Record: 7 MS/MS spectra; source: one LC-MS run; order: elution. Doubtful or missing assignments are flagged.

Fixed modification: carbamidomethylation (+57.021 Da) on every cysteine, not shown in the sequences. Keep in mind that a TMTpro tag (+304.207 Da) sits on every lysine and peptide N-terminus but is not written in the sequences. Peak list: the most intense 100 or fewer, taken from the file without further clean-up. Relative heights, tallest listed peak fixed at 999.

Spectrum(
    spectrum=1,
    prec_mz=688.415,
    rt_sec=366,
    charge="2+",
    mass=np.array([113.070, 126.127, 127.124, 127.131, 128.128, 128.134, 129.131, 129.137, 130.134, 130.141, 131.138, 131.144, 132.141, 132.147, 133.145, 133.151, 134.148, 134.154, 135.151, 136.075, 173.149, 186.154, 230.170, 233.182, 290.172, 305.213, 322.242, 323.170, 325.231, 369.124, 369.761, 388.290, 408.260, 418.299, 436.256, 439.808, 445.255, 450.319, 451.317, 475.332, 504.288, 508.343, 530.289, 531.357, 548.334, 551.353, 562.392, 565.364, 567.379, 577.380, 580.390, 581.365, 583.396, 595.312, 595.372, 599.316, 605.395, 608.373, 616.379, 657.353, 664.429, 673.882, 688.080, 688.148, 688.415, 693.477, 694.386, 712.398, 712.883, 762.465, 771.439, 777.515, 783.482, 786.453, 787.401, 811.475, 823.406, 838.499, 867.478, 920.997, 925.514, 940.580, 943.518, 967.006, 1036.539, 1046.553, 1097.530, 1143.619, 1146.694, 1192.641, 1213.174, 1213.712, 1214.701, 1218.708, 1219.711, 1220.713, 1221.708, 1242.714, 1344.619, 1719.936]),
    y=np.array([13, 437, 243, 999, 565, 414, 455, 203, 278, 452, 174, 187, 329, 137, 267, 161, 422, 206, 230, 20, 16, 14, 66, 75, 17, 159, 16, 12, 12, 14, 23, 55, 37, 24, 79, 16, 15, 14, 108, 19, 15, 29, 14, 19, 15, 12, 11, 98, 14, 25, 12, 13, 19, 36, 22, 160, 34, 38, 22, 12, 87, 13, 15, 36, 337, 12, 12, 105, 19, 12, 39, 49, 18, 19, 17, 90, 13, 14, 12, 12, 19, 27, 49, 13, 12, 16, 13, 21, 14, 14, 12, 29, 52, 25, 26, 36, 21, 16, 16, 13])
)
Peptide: FVGYPGK (55%); or something unlisted (45%)
Fragment annotation: 126.13 -> reporter ion | 127.12 -> reporter ion | 127.13 -> reporter ion | 128.13 -> reporter ion | 128.13 -> reporter ion | 129.13 -> reporter ion | 129.14 -> reporter ion | 130.13 -> reporter ion | 130.14 -> reporter ion | 131.14 -> reporter ion | 131.14 -> reporter ion | 132.14 -> reporter ion | 132.15 -> reporter ion | 133.15 -> reporter ion | 133.15 -> reporter ion | 134.15 -> reporter ion | 134.15 -> reporter ion | 135.15 -> reporter ion | 136.08 -> immonium Y | 305.21 -> whole tag | 451.32 -> y1 | 508.34 -> y2 | 551.35 -> b2 | 605.40 -> y3 | 608.37 -> b3 | 688.42 -> precursor 2+ | 771.44 -> b4 | 925.51 -> b6

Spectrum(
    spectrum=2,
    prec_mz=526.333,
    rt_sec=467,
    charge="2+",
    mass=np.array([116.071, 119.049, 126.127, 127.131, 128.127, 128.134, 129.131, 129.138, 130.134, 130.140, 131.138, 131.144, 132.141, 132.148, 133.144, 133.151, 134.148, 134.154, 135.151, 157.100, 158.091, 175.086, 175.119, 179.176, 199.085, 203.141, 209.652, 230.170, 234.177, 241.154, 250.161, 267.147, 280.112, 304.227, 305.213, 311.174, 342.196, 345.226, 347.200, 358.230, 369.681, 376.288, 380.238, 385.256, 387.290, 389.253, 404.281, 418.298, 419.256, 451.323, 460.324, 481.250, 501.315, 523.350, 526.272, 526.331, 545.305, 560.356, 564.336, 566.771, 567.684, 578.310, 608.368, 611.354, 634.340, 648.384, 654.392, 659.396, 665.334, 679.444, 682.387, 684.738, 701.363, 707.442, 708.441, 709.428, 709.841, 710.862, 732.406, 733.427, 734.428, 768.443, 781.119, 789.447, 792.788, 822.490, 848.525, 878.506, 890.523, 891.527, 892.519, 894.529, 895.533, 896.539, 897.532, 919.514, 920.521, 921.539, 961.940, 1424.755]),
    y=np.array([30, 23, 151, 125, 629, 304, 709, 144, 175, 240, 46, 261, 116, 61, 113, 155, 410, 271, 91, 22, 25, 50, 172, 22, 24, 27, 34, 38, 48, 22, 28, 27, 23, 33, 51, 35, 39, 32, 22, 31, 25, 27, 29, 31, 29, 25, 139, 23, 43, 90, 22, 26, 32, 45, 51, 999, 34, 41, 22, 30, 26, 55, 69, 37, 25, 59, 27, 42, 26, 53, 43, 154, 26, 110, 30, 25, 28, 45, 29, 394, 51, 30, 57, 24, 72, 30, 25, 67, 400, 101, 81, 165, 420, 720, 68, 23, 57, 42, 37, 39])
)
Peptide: no confident match

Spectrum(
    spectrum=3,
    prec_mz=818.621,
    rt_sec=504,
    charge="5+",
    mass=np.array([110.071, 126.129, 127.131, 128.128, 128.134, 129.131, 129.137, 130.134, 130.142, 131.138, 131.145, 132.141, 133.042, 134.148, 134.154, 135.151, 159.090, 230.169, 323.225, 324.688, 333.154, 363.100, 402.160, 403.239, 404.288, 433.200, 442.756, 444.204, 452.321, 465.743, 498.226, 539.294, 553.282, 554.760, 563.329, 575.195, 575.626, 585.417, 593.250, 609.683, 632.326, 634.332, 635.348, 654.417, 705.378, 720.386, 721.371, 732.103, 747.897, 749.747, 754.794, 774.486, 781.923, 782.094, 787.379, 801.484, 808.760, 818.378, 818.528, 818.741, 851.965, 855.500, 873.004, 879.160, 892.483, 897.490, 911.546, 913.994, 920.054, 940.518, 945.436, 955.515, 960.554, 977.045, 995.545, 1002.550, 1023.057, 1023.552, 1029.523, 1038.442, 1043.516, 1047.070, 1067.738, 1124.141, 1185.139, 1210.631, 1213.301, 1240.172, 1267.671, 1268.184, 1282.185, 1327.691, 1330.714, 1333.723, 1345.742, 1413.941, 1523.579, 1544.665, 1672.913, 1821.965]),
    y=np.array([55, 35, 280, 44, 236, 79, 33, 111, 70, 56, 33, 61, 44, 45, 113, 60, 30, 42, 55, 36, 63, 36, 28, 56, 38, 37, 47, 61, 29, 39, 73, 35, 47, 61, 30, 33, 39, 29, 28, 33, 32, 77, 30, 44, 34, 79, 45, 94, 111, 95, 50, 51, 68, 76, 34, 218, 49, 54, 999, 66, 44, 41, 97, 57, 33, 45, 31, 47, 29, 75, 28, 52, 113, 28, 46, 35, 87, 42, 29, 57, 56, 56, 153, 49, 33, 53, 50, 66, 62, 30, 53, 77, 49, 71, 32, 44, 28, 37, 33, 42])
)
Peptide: no confident match

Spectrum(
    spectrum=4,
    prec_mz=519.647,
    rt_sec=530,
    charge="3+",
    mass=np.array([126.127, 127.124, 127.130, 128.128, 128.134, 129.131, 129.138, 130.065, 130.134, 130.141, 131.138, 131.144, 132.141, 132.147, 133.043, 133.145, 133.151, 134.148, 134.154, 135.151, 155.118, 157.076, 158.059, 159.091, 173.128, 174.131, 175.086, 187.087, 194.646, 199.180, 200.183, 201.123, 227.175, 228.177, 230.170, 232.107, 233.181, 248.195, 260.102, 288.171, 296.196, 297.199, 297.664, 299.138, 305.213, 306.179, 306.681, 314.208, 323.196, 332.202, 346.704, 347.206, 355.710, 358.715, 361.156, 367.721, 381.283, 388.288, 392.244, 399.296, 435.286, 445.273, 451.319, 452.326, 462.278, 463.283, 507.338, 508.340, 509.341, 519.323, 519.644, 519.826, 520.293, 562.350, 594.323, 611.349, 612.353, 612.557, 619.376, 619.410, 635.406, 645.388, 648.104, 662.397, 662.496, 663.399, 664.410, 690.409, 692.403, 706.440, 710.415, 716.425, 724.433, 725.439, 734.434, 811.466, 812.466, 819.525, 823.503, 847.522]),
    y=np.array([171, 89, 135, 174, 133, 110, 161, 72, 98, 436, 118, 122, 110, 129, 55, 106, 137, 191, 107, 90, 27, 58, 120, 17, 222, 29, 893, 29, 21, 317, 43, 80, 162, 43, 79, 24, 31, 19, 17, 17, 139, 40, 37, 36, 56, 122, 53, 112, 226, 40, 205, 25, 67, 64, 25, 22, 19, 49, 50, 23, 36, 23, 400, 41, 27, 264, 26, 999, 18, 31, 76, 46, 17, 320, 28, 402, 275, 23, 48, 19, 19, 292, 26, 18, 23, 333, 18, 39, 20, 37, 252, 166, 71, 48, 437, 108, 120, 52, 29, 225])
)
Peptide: unassigned

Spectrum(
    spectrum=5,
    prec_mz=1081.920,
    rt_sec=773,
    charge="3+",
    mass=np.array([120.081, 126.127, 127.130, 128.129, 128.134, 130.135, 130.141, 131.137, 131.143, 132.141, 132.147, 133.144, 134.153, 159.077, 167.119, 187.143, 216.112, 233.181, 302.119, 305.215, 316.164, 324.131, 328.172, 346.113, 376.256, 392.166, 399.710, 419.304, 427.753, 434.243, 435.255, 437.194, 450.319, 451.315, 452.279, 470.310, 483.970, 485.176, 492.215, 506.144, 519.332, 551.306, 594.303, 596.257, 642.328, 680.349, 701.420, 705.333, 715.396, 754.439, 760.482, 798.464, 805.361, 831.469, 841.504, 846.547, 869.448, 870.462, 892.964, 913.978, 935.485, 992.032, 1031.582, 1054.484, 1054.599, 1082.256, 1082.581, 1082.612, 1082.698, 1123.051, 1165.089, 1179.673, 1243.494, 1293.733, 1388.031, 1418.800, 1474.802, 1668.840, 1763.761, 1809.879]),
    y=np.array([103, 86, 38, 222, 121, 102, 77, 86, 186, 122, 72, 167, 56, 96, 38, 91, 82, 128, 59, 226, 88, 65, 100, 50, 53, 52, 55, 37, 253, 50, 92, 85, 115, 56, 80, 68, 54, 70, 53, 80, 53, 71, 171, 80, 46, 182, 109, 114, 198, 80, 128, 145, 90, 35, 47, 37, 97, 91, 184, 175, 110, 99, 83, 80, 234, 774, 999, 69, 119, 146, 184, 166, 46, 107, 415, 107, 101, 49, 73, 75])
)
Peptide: YSWGAPLAIGPGGHDAPLGPLNPSYK (60%); or something unlisted (40%)
Fragment annotation: 126.13 -> reporter ion | 127.13 -> reporter ion | 128.13 -> reporter ion | 128.13 -> reporter ion | 130.14 -> reporter ion | 130.14 -> reporter ion | 131.14 -> reporter ion | 131.14 -> reporter ion | 132.14 -> reporter ion | 132.15 -> reporter ion | 133.14 -> reporter ion | 134.15 -> reporter ion | 305.22 -> whole tag | 451.32 -> y1 | 701.42 -> y3 | 798.46 -> y4 | 869.45 -> b5 | 913.98 -> y15 2+ | 1179.67 -> y8 | 1474.80 -> b12

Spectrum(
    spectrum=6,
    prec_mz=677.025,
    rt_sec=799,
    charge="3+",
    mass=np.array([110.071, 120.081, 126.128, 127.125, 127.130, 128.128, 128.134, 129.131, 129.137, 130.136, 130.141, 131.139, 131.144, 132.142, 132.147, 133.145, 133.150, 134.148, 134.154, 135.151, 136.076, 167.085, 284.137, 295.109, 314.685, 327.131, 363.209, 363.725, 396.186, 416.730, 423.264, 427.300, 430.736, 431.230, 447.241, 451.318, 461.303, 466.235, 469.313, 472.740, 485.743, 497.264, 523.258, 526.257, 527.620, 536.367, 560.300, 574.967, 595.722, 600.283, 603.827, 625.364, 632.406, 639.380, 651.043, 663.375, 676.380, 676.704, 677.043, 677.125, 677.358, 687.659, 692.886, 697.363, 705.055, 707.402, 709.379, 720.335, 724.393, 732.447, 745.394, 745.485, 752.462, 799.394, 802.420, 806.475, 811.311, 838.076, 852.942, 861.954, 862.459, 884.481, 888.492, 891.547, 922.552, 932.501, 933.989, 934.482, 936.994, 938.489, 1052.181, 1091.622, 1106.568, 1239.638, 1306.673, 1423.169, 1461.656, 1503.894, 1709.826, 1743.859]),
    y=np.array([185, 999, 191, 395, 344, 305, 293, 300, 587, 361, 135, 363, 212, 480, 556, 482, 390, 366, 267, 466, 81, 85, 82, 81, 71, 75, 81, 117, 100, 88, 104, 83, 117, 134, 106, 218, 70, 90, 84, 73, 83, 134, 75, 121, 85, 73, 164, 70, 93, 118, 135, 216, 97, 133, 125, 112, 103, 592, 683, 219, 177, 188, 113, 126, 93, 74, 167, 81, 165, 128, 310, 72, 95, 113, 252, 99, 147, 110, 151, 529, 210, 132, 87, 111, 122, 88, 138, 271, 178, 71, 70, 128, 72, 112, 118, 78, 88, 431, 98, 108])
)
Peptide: no peptide assigned

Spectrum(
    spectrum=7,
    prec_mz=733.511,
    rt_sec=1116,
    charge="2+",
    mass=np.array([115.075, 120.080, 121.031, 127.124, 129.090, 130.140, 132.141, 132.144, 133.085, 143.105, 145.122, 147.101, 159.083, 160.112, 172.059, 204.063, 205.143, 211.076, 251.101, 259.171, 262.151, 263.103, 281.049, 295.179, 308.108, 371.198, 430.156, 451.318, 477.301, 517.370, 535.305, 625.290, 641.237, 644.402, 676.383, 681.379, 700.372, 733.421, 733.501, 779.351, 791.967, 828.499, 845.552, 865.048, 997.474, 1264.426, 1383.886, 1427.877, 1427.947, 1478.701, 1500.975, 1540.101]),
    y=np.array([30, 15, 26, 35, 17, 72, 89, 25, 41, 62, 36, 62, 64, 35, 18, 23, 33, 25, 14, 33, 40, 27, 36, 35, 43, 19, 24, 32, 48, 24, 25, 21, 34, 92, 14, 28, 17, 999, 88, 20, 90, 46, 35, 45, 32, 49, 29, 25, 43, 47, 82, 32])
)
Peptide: not identified

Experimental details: Derived from Homo sapiens. Experimental condition: run type: fraction series; material: spinal cord tissue; extract: high-pH reversed-phase peptide fraction; fraction: 28. Proteins were subjected to digestion with trypsin. Fragmentation by HCD; spectra measured on Orbitrap Astral.